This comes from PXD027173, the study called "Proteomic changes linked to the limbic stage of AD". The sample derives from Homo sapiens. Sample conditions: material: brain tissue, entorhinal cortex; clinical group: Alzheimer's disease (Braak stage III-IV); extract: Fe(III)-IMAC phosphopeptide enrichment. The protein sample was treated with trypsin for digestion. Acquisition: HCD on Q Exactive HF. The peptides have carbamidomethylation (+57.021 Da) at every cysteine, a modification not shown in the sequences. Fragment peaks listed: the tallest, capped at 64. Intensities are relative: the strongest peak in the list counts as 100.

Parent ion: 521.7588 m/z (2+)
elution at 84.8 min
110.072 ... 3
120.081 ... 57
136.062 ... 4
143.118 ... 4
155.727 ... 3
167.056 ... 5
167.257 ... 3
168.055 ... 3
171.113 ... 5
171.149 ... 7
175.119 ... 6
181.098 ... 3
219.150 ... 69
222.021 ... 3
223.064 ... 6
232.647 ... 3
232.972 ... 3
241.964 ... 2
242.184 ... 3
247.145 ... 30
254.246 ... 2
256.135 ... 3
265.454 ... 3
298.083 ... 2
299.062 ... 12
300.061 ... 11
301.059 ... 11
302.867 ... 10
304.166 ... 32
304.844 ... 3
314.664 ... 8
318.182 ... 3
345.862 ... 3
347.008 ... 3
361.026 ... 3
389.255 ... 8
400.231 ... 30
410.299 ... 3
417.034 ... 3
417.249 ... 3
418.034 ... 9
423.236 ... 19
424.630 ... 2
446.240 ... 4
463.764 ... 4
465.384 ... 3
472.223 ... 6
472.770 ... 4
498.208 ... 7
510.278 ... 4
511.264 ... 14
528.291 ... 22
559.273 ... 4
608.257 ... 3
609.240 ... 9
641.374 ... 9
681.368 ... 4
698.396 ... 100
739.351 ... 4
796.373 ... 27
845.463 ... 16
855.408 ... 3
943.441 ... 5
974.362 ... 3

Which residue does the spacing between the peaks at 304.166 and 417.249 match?
The residue matching the gap of 113.083 is leucine or isoleucine (L/I), residue mass 113.084.

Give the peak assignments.
175.12 → y1
498.21 → y4
739.35 → y6
796.37 → y7
943.44 → y8
472.22 → y8^2+
247.15 → b2
304.17 → b3
417.25 → b4
400.23 → y4-98
608.26 → y5-18
609.24 → y5-17
641.37 → y6-98
698.40 → y7-98
845.46 → y8-98
423.24 → y8-98^2+
219.15 → a2
389.26 → a4
472.77 → parent-98^2+
143.12 → int GL-28
171.11 → int GL
318.18 → int FGL
446.24 → int FGLQ
120.08 → imm. F

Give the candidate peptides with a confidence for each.
VFGLQGVS(+79.97)R
Confidence: 99%
Alternatives: -

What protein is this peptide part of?
Dihydropyrimidinase-related protein 1 (CRMP1, Q14194), residues 488 to 496.

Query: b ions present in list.
b2, b3 and b4.

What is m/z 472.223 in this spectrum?
The identity of the m/z 472.223 peak is y8^2+: the last 8 residues (FGLQGVSR), charge 2+.

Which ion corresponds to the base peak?
You are looking at y7-98 at m/z 698.396, which corresponds to the last 7 residues (GLQGVSR), charge 1+ after loss of phosphoric acid.